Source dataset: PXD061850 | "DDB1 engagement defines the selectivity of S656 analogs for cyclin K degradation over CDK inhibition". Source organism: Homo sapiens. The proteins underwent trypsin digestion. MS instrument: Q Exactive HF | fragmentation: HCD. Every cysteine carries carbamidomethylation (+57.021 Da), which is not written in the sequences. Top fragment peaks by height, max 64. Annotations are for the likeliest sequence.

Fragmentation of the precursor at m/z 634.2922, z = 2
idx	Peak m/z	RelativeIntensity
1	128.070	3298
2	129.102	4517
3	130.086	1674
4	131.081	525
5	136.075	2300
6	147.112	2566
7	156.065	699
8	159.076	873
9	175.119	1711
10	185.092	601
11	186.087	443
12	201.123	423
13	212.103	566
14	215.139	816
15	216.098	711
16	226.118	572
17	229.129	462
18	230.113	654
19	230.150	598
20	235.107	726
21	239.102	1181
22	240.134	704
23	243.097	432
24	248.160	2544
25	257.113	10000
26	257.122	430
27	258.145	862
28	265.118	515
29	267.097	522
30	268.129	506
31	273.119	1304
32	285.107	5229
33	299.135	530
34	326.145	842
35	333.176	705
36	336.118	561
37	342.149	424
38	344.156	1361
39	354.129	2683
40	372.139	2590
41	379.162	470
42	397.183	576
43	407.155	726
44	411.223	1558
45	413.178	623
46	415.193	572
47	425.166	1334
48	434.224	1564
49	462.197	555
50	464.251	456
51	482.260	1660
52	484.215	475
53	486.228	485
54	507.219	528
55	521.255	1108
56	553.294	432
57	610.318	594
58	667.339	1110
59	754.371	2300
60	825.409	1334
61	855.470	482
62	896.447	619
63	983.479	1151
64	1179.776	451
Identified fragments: 147.11 (y1); 248.16 (y2); 411.22 (y3); 482.26 (y4); 553.29 (y5); 610.32 (y6); 667.34 (y7); 754.37 (y8); 825.41 (y9); 896.45 (y10); 983.48 (y11); 156.07 (b1); 285.11 (b2); 372.14 (b3); 129.10 (y1-H2O); 130.09 (y1-NH3); 230.15 (y2-H2O); 464.25 (y4-H2O); 267.10 (b2-H2O); 354.13 (b3-H2O); 425.17 (b4-H2O); 128.07 (a1); 257.11 (a2); 131.08 (internal SA-CO); 159.08 (internal SA); 186.09 (internal GGA); 212.10 (internal SAA-H2O); 216.10 (internal ASG); 230.11 (internal SAA); 235.11 (internal AY); 257.12 (internal GGAA); 265.12 (internal YT); 273.12 (internal ASGG); 136.08 (Imm-Y)
Best hit: [+26.0157]-EESAASGGAAYTK, high
Mods: an acetaldehyde adduct on the N-terminus; Precursor error: -2.3 ppm; Cleavages seen: 12 of 12; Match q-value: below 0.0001; Species: Homo sapiens; Neutral mass: 1266.570 Da; Order not fixed by the main ion series: none